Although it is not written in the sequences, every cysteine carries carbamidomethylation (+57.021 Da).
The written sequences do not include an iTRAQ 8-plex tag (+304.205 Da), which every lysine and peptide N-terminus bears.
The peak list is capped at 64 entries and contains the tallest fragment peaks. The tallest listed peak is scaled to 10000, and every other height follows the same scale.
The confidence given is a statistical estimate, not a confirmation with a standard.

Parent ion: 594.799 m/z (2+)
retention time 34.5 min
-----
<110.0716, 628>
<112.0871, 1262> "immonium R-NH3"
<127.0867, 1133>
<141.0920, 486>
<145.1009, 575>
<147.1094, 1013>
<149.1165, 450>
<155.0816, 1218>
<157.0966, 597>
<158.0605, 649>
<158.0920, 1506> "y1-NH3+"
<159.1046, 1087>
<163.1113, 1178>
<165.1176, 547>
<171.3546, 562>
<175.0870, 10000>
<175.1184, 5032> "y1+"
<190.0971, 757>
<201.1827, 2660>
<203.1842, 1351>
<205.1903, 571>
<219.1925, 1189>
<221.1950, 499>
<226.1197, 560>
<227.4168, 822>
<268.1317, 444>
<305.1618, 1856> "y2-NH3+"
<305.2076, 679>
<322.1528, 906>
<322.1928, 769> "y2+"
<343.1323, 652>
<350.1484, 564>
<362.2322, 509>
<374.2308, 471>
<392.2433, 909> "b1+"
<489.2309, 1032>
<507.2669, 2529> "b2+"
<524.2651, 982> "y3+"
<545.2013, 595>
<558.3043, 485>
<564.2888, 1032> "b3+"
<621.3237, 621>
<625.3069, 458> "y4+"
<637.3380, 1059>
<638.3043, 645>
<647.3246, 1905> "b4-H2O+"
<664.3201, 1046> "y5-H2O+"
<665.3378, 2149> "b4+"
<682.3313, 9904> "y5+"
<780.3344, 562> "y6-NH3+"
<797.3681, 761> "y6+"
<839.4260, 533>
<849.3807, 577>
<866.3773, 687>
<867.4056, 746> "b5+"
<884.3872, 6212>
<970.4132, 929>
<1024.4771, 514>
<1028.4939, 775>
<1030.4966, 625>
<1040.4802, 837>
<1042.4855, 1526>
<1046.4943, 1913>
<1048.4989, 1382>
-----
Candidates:
* SDGTW[+15.9949]FR: 0.90
Monoisotopic mass: 1187.5878 Da
Explained intensity: 38%
Bonds covered: 6 of 6
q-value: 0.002
Taxon: Capra hircus

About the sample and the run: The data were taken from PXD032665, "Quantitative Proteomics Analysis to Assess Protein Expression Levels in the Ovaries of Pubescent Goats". The sample originates from Capra hircus. Conditions of this sample: strain: Anhui white goat; material: ovary; itraq mix: prepubertal and pubertal ovaries. Cleaved with trypsin. Spectrometer: Q Exactive HF.